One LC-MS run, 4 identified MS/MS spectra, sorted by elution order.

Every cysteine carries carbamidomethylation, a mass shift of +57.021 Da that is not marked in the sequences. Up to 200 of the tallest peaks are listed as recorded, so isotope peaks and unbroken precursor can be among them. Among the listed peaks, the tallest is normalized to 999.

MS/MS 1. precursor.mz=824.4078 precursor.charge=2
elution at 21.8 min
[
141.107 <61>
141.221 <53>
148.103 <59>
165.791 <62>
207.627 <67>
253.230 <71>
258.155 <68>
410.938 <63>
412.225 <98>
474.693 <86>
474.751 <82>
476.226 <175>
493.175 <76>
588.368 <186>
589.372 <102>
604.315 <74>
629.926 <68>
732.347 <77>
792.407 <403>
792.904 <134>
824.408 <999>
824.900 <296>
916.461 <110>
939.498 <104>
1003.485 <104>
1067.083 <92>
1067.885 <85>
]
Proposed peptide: GASSLTQSPSQKPGM[Oxidation]R, probable, 90%
Modified residues: oxidation on M15; Organism: Marchantia polymorpha; Observed mass: 1646.801 Da; Order not fixed by the main ion series: G1-Q7, P9-Q11, P13-R16
Labelled peaks: y4 = 476.226, y5 = 604.315, y8 = 916.461, y9 = 1003.485, b8 = 732.347, y2-CH4SO = 258.155, y4-CH4SO = 412.225, y9-CH4SO = 939.498, precursor-CH4SO^2 = 792.407, precursor^2 = 824.408, precursor-CH4SO^2+i = 792.904

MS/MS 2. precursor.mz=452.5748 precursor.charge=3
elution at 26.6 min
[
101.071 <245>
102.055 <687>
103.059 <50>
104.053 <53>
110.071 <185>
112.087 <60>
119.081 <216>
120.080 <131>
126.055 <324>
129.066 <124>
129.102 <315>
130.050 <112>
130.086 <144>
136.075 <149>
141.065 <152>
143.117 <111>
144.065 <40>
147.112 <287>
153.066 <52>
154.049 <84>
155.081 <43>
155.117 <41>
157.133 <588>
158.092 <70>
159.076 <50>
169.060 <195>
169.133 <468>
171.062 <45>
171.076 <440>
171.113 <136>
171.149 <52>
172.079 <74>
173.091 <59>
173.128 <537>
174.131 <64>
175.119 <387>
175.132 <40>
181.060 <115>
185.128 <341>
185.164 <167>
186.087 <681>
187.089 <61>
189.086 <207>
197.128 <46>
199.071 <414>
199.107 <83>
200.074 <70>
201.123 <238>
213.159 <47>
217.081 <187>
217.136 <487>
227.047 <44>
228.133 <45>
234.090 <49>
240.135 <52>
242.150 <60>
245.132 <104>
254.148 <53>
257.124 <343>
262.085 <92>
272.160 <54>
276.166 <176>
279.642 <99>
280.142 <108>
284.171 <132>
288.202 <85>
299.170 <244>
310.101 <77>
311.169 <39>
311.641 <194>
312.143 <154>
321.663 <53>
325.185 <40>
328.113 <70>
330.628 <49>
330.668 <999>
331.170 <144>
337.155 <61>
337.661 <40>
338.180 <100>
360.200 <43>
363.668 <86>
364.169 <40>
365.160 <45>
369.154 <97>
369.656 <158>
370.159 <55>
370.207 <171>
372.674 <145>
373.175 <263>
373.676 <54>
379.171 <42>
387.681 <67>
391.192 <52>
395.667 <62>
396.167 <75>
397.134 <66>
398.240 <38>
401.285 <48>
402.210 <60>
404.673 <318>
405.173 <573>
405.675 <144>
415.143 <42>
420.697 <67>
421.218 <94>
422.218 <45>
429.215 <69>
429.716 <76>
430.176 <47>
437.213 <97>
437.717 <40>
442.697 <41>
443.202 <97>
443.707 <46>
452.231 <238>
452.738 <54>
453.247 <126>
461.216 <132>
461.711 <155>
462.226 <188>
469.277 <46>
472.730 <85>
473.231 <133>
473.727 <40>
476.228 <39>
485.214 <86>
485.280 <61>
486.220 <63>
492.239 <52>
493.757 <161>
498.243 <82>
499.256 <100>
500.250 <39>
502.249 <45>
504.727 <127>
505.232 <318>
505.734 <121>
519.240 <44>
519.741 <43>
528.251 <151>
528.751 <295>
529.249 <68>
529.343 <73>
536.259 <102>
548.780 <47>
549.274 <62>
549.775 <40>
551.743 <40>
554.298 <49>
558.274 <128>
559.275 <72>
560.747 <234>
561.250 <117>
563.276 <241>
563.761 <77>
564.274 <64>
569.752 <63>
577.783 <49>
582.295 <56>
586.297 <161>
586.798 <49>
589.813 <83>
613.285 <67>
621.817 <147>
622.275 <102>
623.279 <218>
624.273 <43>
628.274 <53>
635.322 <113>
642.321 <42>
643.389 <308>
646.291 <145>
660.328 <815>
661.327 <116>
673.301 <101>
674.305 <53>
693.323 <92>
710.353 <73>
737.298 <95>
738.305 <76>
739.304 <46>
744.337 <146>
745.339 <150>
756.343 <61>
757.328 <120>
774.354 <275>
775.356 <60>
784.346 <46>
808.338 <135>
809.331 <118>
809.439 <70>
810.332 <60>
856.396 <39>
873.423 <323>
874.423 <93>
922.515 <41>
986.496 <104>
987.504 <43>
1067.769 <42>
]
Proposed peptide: LAGQIVQM[Oxidation]SQHK, confident, 99%
Modified residues: oxidation on M8; Observed mass: 1354.703 Da; Order not fixed by the main ion series: S9-Q10
Labelled peaks: y1 = 147.112, y2 = 284.171, y4 = 499.256, y5 = 646.291, y6 = 774.354, y6^2 = 387.681, y7 = 873.423, y7^2 = 437.213, y8 = 986.496, y8^2 = 493.757, y10^2 = 586.297, y11^2 = 621.817, b2 = 185.128, b3 = 242.150, b4 = 370.207, y1-H2O = 129.102, y1-NH3 = 130.086, y5-CH4SO = 582.295, y6-CH4SO = 710.353, y6-H2O = 756.343, y6-NH3 = 757.328, y6-NH3^2 = 379.171, y7-NH3 = 856.396, y9-H2O^2 = 548.780, y9-NH3^2 = 549.274, y10-CH4SO^2 = 554.298, y10-NH3^2 = 577.783, y11-CH4SO^2 = 589.813, a2 = 157.133, Q immonium = 101.071, M immonium = 104.053, H immonium = 110.071, y7^2+i = 437.717, y9-NH3^2+i = 549.775, y10^2+i = 586.798, y6+i = 775.356, y7+i = 874.423, y8+i = 987.504
Another precursor seems to contribute: ESESIADHM[Oxidation]YR/3 at m/z 451.86, with y1 = 175.119, b2 = 217.081, y2 = 338.180, y3 = 485.214, y4 = 622.275, y5 = 737.298, y6 = 808.338

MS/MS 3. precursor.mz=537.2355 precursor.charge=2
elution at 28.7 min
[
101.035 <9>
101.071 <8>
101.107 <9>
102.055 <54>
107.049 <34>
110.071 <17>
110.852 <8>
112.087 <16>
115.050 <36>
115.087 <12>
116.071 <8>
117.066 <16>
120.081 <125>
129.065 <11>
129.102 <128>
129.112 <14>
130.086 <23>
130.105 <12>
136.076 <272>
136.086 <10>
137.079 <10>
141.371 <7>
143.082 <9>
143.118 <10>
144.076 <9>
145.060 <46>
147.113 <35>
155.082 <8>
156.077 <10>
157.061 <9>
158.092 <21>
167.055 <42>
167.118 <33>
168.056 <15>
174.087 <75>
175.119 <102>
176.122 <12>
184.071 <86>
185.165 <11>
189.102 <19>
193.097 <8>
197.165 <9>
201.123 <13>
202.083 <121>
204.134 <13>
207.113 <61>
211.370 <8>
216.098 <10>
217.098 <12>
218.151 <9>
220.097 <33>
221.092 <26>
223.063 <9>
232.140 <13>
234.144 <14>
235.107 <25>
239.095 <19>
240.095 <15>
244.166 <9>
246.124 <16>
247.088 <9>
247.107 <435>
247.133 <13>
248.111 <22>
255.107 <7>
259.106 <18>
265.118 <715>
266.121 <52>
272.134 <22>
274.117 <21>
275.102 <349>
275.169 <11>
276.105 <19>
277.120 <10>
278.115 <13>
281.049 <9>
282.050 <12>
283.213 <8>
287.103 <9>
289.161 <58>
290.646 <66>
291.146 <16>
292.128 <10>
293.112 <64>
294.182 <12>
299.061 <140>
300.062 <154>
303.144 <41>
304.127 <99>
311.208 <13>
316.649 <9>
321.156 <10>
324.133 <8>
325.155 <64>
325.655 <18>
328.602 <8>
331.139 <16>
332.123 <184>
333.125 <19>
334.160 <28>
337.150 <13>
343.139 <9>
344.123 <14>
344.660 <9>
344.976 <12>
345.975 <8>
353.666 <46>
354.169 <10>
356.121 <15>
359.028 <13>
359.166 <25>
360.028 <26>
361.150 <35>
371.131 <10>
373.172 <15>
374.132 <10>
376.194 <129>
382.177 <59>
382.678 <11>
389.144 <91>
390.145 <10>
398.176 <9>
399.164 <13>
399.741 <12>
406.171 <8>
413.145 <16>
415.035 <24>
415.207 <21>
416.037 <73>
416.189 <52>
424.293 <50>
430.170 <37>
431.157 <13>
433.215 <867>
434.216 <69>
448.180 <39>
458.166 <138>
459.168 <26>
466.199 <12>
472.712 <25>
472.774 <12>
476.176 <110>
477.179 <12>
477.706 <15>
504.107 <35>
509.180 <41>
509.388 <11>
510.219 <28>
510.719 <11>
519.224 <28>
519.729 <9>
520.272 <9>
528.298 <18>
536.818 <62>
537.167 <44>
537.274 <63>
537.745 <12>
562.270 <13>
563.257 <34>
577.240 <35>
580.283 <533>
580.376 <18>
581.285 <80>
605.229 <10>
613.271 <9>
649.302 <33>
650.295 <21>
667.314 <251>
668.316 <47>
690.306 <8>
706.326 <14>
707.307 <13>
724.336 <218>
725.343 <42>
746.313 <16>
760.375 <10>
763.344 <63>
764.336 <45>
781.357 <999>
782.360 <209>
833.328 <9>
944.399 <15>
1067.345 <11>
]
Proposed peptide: EYGGSFGSNR, confident, 99%
Modified residues: none; Observed mass: 1072.456 Da; Order not fixed by the main ion series: none
Labelled peaks: y1 = 175.119, y2 = 289.161, y3 = 376.194, y4 = 433.215, y5 = 580.283, y5^2 = 290.646, y6 = 667.314, y6^2 = 334.160, y7 = 724.336, y8 = 781.357, y9^2 = 472.712, b2 = 293.112, y1-NH3 = 158.092, y2-NH3 = 272.134, y3-NH3 = 359.166, y4-H2O = 415.207, y4-NH3 = 416.189, y5-H2O = 562.270, y5-NH3 = 563.257, y6-H2O = 649.302, y6-H2O^2 = 325.155, y7-H2O = 706.326, y7-NH3 = 707.307, y7-H2O^2 = 353.666, y8-H2O = 763.344, y8-NH3 = 764.336, y8-H2O^2 = 382.177, b2-H2O = 275.102, b3-H2O = 332.123, b4-H2O = 389.144, b5-H2O = 476.176, a1 = 102.055, a2 = 265.118, int. GG = 115.050, int. GS-CO = 117.066, int. GS = 145.060, int. SN-CO = 174.087, int. SN-H2O = 184.071, int. YG-CO = 193.097, int. SN = 202.083, int. SF-CO = 207.113, int. SF-H2O = 217.098, int. YG = 221.092, int. SF = 235.107, int. GSF-H2O = 274.117, int. YGG = 278.115, int. GSF = 292.128, int. FGSN = 406.171, R-NH3 immonium = 112.087, F immonium = 120.081, R immonium = 129.112, Y immonium = 136.076, Y immonium+i = 137.079, y1+i = 176.122, a2+i = 266.121, b2-H2O+i = 276.105, y5^2+i = 291.146, y6-H2O^2+i = 325.655, b3-H2O+i = 333.125, y7-H2O^2+i = 354.169, y8-H2O^2+i = 382.678, b4-H2O+i = 390.145, y4+i = 434.216, b5-H2O+i = 477.179, y5+i = 581.285, y6+i = 668.316, y7+i = 725.343, y8+i = 782.360

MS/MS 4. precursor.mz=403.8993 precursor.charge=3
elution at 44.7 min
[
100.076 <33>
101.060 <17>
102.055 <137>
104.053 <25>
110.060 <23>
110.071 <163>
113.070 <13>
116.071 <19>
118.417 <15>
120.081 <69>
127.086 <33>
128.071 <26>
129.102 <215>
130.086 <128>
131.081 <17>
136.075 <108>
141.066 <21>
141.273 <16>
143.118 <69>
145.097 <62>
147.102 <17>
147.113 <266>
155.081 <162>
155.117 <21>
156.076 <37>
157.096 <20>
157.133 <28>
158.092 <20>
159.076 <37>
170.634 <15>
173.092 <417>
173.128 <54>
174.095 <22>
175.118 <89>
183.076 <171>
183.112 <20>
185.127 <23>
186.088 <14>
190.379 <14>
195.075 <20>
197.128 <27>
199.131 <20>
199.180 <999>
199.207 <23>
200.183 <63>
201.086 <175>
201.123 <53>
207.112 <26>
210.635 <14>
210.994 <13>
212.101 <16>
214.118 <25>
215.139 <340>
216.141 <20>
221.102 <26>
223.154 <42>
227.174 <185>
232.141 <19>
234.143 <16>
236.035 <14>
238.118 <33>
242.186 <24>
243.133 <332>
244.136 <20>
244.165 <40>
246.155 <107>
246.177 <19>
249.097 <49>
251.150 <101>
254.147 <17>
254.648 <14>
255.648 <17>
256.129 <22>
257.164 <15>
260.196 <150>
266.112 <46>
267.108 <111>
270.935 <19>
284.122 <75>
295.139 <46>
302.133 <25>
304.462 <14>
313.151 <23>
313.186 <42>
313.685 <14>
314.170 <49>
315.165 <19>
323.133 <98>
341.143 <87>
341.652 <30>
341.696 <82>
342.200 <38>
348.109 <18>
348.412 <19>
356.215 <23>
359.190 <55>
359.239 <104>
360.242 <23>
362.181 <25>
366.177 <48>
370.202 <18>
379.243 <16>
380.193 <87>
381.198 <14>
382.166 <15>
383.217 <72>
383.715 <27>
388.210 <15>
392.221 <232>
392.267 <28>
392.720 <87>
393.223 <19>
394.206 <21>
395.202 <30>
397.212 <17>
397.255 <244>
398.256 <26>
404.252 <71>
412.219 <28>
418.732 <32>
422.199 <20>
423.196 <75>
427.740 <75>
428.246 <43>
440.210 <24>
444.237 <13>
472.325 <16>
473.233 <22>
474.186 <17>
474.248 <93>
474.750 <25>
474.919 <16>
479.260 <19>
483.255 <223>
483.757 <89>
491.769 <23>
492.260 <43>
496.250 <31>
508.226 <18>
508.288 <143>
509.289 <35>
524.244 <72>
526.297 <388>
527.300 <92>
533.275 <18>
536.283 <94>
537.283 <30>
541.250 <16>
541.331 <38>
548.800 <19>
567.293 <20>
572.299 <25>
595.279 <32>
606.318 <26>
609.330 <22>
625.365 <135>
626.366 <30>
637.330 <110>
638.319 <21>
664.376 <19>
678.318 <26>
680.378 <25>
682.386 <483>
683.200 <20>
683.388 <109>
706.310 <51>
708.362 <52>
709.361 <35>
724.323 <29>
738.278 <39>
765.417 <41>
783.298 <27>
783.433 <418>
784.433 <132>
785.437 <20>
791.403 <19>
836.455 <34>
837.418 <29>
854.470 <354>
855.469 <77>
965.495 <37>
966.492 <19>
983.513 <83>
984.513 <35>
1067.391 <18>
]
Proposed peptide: IIEATGVEHLK, confident, 99%
Modified residues: none; Observed mass: 1208.676 Da; Order not fixed by the main ion series: none
Labelled peaks: y1 = 147.113, y2 = 260.196, y3 = 397.255, y3^2 = 199.131, y4 = 526.297, y5 = 625.365, y5^2 = 313.186, y6 = 682.386, y6^2 = 341.696, y7 = 783.433, y7^2 = 392.221, y8 = 854.470, y8^2 = 427.740, y9 = 983.513, y9^2 = 492.260, y10^2 = 548.800, b2 = 227.174, b3 = 356.215, y1-H2O = 129.102, y1-NH3 = 130.086, y2-H2O = 242.186, y3-H2O = 379.243, y4-H2O = 508.288, y6-H2O = 664.376, y7-H2O = 765.417, y7-H2O^2 = 383.217, y8-H2O = 836.455, y8-H2O^2 = 418.732, y9-H2O = 965.495, y9-H2O^2 = 483.255, a2 = 199.180, int. TG-CO = 131.081, int. TG-H2O = 141.066, int. AT-CO = 145.097, int. AT-H2O = 155.081, int. GV = 157.096, int. TG = 159.076, int. AT = 173.092, int. EA-H2O = 183.076, int. EA = 201.086, int. IE-CO = 215.139, int. HL-CO = 223.154, int. IE = 243.133, int. EH-H2O = 249.097, int. HL = 251.150, int. EH = 267.108, int. EAT-H2O = 284.122, int. EAT = 302.133, int. IEA = 314.170, int. EHL-H2O = 362.181, int. VEH = 366.177, int. EHL = 380.193, int. GVEH = 423.196, int. VEHL = 479.260, E immonium = 102.055, H immonium = 110.071, int. AT+i = 174.095, a2+i = 200.183, int. IE-CO+i = 216.141, int. IE+i = 244.136, y5^2+i = 313.685, y6^2+i = 342.200, int. EHL+i = 381.198, y7-H2O^2+i = 383.715, y7^2+i = 392.720, y7^2+2i = 393.223, y3+i = 398.256, y8^2+i = 428.246, y9-H2O^2+i = 483.757, y4-H2O+i = 509.289, y4+i = 527.300, y5+i = 626.366, y6+i = 683.388, y7+i = 784.433, y7+2i = 785.437, y8+i = 855.469, y9-H2O+i = 966.492, y9+i = 984.513

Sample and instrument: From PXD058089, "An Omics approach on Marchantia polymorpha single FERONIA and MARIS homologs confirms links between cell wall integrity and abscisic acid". Species: Marchantia polymorpha. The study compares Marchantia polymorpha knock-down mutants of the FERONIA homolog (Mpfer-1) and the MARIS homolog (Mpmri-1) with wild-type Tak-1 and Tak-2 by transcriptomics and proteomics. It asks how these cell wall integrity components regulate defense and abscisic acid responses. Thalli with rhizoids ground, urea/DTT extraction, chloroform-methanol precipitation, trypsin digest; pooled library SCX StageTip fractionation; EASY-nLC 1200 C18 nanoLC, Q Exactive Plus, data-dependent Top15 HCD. The sample: run type: fraction series; material: thallus with rhizoids; pooled conditions: Tak-1, Tak-2, Mpfer-1, Mpmri-1; extract: strong cation exchange fractionation; fraction: SCX fraction 7. Digestion enzyme: trypsin. Instrument = Q Exactive Plus; fragmentation = HCD.